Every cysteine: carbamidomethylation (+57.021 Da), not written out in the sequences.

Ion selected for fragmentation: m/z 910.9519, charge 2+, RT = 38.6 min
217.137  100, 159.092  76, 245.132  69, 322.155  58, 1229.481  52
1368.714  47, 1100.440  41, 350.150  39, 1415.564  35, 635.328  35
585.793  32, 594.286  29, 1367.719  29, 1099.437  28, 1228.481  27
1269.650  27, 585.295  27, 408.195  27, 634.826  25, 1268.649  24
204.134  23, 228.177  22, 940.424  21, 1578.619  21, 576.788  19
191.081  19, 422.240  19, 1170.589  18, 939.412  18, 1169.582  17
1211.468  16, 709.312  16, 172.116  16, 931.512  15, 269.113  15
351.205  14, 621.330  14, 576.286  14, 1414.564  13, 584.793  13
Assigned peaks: 159.092 Imm-W | 635.328 y5-H2O | 576.788 b11-NH3^2 iso1 | 269.113 y2 | 621.330 b7-H2O | 576.286 b11-NH3^2 | 584.793 b11^2
Sequence: TPNAVVGHYTQVVWYS (about even)
Measured neutral mass: 1819.889 Da

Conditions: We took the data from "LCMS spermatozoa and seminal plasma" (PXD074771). Organism(s): Equus caballus. Protease for the digest: trypsin. Instrument: Q Exactive HF; fragmentation: HCD.